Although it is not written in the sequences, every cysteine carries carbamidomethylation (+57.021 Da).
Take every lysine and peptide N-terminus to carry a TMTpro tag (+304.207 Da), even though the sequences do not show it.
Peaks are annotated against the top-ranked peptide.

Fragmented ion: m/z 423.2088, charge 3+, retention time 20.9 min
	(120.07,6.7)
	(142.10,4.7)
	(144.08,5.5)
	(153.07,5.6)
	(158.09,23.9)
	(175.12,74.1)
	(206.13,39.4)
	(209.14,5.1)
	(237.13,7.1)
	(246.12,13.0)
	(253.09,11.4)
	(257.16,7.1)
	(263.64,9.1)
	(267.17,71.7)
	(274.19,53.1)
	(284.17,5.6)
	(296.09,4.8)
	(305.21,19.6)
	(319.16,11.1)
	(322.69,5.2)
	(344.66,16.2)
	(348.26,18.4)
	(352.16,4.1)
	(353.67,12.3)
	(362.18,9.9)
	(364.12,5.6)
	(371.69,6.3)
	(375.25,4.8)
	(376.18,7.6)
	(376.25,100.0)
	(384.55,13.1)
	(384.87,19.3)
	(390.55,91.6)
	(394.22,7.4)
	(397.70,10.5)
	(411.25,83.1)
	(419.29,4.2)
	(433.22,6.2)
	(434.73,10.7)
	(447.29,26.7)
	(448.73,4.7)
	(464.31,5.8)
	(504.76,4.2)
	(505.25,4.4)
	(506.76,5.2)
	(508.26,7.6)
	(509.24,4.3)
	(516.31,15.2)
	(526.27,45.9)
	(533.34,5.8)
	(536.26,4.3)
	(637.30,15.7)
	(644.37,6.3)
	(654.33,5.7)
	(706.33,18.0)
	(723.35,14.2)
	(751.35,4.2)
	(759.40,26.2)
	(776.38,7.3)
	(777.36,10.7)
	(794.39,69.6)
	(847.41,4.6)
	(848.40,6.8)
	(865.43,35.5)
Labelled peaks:
158.09	y1-NH3
175.12	y1
206.13	y3^2
209.14	int. HV-CO
237.13	int. HV
253.09	int. DH
257.16	y2-NH3
263.64	y4^2
274.19	y2
305.21	tag ion
319.16	y5-NH3^2
348.26	a1
352.16	int. DHV
362.18	y6-H3PO4^2
376.25	b1
390.55	precursor-H3PO4^3
394.22	y3-NH3
397.70	y7-H3PO4^2
411.25	y3
419.29	a2
447.29	b2
448.73	b6-H3PO4^2
508.26	y4-H2O
509.24	y4-NH3
516.31	b3-H3PO4
526.27	y4
637.30	y5-NH3
644.37	b4-H3PO4
654.33	y5
723.35	y6-H3PO4
759.40	b5-H3PO4
794.39	y7-H3PO4
Candidate sequences:
  AAS(ph)QDHVR (99%)
Modifications: phosphorylation on S3
Mass error: +0.2 ppm
Share of listed intensity explained: 71%
Backbone bonds with an ion: 7 of 7
Protein match: Nitric oxide synthase-interacting protein (NOSIP, Q9Y314)
Position in protein: 105-112
Species: Homo sapiens
Stretches of unproven order: none

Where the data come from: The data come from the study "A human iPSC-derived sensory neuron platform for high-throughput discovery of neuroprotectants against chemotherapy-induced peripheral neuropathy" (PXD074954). The analysed material came from Homo sapiens. The study builds a human iPSC-derived sensory neuron model of paclitaxel-induced axon degeneration and screens kinase inhibitors for neuroprotection, identifying STE20 kinases (MAP4K4, MINK1, TNIK) as targets. This dataset holds the 24 high-pH reversed-phase fractions of one TMTpro 18plex phosphoproteome multiplex, in which the compared conditions are mixed within each run. The sample: run type: fraction series; extract: Fe-NTA phosphopeptide enrichment; fraction: 7. The digest was prepared with trypsin. The spectra come from Orbitrap Ascend, and fragmentation was by HCD.